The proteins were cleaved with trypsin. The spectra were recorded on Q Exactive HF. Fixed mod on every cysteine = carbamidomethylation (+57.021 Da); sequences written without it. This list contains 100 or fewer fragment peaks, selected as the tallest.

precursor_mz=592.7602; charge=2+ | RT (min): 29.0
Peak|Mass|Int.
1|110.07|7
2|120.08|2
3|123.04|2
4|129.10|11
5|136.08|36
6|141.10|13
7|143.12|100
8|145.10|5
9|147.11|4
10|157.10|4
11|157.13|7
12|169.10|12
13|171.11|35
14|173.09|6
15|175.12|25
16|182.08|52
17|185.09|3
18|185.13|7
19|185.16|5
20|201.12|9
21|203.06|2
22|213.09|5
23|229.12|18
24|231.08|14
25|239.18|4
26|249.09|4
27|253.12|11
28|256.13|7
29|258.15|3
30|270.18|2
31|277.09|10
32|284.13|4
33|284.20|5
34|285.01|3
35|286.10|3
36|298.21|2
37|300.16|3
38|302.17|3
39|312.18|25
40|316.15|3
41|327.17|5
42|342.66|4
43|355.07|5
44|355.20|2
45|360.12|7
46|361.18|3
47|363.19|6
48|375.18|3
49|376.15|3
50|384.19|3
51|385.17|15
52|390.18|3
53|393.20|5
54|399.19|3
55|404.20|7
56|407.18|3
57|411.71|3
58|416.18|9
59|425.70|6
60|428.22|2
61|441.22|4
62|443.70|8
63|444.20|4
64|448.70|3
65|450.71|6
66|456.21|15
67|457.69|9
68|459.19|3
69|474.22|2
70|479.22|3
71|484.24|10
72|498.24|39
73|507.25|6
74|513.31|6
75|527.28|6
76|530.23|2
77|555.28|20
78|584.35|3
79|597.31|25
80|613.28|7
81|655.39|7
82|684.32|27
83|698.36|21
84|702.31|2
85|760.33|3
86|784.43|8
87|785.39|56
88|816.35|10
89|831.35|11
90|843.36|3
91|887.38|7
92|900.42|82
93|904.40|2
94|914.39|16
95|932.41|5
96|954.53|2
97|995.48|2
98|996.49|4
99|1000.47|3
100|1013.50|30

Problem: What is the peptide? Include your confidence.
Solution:
1) APSAEVEM[+15.9949]TAY 99%

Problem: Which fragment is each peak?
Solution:
y1 +Y	182.08
y2 +A	253.12
b2 +AP	169.10
b3 +S	256.13
b4 +A	327.17
b5 +E	456.21
b6 +V	555.28
b7 +E	684.32
b8 +M[+15.9949]	831.35
b9 +T	932.41
b9-H2O	914.39
a2	141.10
a5	428.22
a6	527.28
a9	904.40
AEV internal	300.16
VEM[+15.9949] internal	376.15
PSAE internal	385.17
PSAEV internal	484.24
PSAEVE internal	613.28
Imm-Y	136.08

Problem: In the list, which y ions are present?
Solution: y1 and y2.

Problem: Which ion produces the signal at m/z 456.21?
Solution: m/z 456.21 is identified as b5, representing the first 5 residues (APSAE), charge 1+.

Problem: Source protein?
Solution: Alpha-2-macroglobulin (A2M, Q7SIH1, Bos taurus), residues 1238 to 1248.

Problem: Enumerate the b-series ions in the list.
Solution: b2, b3, b4, b5, b6, b7, b8 and b9.